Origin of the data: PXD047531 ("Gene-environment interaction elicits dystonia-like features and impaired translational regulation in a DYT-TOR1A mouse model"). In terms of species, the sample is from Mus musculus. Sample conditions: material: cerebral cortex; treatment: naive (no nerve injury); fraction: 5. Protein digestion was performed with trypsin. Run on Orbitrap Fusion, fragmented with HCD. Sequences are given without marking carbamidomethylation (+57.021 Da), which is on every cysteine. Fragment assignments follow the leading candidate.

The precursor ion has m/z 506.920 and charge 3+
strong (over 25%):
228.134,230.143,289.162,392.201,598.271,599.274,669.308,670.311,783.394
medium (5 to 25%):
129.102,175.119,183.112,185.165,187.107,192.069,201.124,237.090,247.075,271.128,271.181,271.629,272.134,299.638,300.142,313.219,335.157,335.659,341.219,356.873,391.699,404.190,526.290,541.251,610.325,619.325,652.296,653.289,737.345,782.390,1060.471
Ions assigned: -
Proposed peptide: none found
Neutral mass: 1517.738 Da